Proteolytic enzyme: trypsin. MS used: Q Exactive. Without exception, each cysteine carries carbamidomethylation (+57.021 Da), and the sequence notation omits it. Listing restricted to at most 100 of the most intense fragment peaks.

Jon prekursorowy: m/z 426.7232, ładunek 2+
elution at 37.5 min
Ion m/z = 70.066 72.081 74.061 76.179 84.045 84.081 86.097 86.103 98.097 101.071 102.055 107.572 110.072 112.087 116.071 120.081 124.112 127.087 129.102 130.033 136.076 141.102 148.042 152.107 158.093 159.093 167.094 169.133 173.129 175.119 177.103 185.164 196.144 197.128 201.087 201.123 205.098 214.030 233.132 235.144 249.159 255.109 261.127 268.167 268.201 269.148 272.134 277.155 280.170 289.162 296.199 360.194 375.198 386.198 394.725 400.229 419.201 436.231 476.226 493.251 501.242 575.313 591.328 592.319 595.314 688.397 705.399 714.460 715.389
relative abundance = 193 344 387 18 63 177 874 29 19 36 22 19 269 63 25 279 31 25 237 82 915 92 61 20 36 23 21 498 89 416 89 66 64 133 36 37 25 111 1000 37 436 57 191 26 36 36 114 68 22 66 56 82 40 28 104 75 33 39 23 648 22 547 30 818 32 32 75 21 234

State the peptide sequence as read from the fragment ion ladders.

The precursor is at m/z 426.7232, its charge is 2+, and its neutral mass is 851.432 Da.

The y ions, taken from the C-terminus, build up from water plus a proton (19.018):
y1 175.119: +156.101 = R
y2 289.162: +114.043 = N
y3 436.231: +147.069 = F
y4 493.251: +57.020 = G
y5 592.319: +99.068 = V
y6 705.399: +113.080 = L/I
From the last y ion to the whole peptide (MH+): 147.04 = M(+15.99)

The b ladder begins at 1.007 (a proton) and is read from the N-terminus:
b2 261.127: +260.120 = a gap that fits L/I + M(+15.99), or P + Y (order open)
b3 360.194: +99.067 = V

Matched peptide: M(ox)IVGFNR. Calculated mass: 851.432 Da. The masses do not tell L from I, so that choice is not read from the ladders.

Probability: 99%
Interpreted peaks: 233.132: a2, 86.097: imm L/I, 592.319: y5, 493.251: y4, 175.119: y1, 72.081: imm V, 120.081: imm F, 261.127: b2, 197.128: b2-CH4SO, 272.134: y2-NH3, 394.725: p-CH4SO^2, 177.103: internal-GF-CO, 360.194: b3, 705.399: y6, 289.162: y2, 112.087: imm R-NH3, 296.199: b3-CH4SO, 436.231: y3, 158.093: y1-NH3, 419.201: y3-NH3, 205.098: internal-GF, 476.226: y4-NH3